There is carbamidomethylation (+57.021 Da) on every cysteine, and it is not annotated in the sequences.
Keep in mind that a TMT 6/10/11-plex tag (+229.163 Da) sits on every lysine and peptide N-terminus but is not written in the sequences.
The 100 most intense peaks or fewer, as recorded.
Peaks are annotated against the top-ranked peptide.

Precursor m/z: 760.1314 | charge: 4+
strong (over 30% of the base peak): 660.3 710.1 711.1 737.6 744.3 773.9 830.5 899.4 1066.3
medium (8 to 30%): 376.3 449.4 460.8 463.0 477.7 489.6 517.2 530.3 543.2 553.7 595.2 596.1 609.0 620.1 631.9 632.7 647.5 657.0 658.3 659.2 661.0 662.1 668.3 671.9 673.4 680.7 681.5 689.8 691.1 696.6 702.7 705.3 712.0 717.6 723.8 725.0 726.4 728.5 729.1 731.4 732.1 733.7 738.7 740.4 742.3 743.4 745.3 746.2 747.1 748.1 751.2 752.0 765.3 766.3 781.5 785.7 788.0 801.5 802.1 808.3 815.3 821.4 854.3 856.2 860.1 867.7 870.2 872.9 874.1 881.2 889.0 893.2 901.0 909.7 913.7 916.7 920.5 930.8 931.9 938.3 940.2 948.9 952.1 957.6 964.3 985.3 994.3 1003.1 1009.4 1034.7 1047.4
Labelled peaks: y_8++ 660.3, y_9++ +V 710.1, y_10++ +Q 773.9, y_11++ +I 830.5, y_12++ +T 881.2, y_14++ +DE 1003.1, b_3 +YMA 595.2, b_5 +PE 821.4, b_6 +V 920.5, b_13++ 860.1, b_11-H2O++ 737.6
Rank 1: YMAPEVLDETIQVDCFDSYKR
Conf.: 99%
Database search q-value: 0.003; Precursor neutral mass: 3036.496 Da

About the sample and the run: Species: Homo sapiens. The sample: fraction: 2. The protease here was trypsin. Mass spectrometer: Orbitrap Fusion Lumos. Fragmentation method: CID. Fragments were measured at unit resolution, so match them within 0.5 m/z.